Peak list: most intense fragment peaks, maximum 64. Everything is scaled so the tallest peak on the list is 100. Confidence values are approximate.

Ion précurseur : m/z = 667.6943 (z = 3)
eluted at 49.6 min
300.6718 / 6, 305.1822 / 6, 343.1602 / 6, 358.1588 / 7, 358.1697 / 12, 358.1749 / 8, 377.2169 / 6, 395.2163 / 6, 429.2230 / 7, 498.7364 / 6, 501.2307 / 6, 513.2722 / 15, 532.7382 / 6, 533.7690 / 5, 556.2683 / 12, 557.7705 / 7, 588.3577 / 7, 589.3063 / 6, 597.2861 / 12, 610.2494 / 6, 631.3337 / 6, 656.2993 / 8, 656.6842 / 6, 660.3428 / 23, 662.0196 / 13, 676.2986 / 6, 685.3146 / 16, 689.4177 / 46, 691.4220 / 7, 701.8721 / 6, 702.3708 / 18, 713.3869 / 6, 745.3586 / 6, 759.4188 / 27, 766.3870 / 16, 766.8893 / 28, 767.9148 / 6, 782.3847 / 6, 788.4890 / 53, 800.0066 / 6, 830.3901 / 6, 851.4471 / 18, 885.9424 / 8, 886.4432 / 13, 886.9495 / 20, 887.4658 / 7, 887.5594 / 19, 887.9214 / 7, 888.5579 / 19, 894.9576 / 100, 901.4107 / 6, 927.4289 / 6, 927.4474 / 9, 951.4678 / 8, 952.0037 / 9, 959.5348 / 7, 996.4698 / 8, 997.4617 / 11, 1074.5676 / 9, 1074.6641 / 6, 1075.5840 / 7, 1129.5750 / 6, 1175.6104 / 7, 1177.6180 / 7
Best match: VISGLENITDSIVFHAGTK
Reliability: 99%
Formula: C89H145N23O29; Monoisotopic mass: 2000.0579 Da; Share of listed intensity explained: 41%; Bonds covered: 13 of 18; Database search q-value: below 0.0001; Protein match: Phosphoribosylamine--glycine ligase (purD, A0A444W1U9); Order taken from the database: V1-I2, G4-L5, H15-A16, G17-K19
Explained peaks:
300.6718 / 6 "unknown", 305.1822 / 6 "y3", 343.1602 / 6 "unknown", 358.1588 / 7 "unknown", 358.1697 / 12 "unknown", 358.1749 / 8 "unknown", 377.2169 / 6 "unknown", 395.2163 / 6 "unknown", 429.2230 / 7 "unknown", 498.7364 / 6 "unknown", 501.2307 / 6 "unknown", 513.2722 / 15 "y5", 532.7382 / 6 "unknown", 533.7690 / 5 "unknown", 556.2683 / 12 "unknown", 557.7705 / 7 "unknown", 588.3577 / 7 "unknown", 589.3063 / 6 "unknown", 597.2861 / 12 "unknown", 610.2494 / 6 "unknown", 631.3337 / 6 "unknown", 656.2993 / 8 "unknown", 656.6842 / 6 "unknown", 660.3428 / 23 "y6", 662.0196 / 13 "precursor-17^3", 676.2986 / 6 "unknown", 685.3146 / 16 "unknown", 689.4177 / 46 "unknown", 691.4220 / 7 "unknown", 701.8721 / 6 "y13^2", 702.3708 / 18 "unknown", 713.3869 / 6 "b7", 745.3586 / 6 "unknown", 759.4188 / 27 "y7", 766.3870 / 16 "y14^2", 766.8893 / 28 "y14^2+i", 767.9148 / 6 "unknown", 782.3847 / 6 "unknown", 788.4890 / 53 "unknown", 800.0066 / 6 "unknown", 830.3901 / 6 "unknown", 851.4471 / 18 "y16^2", 885.9424 / 8 "unknown", 886.4432 / 13 "y17-17^2", 886.9495 / 20 "y17-17^2+i", 887.4658 / 7 "unknown", 887.5594 / 19 "unknown", 887.9214 / 7 "unknown", 888.5579 / 19 "unknown", 894.9576 / 100 "y17^2", 901.4107 / 6 "unknown", 927.4289 / 6 "unknown", 927.4474 / 9 "unknown", 951.4678 / 8 "unknown", 952.0037 / 9 "unknown", 959.5348 / 7 "y9", 996.4698 / 8 "unknown", 997.4617 / 11 "unknown", 1074.5676 / 9 "y10", 1074.6641 / 6 "unknown", 1075.5840 / 7 "unknown", 1129.5750 / 6 "b11", 1175.6104 / 7 "y11", 1177.6180 / 7 "unknown"
Another precursor seems to contribute: LAGDAQELESVVVTTALGVK [z=3] - b7 = 685.3146, y7 = 689.4177, y8 = 788.4890, y9 = 887.5594, b9 = 927.4474

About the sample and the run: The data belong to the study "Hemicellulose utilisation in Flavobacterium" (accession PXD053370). Taxonomy: Flavobacterium sp. F52. Experimental condition: strain: DSM2064 (UW101); material: whole cells; medium: minimal A medium with xyloglucan. The digestion used trypsin. MS/MS acquired on Orbitrap Fusion.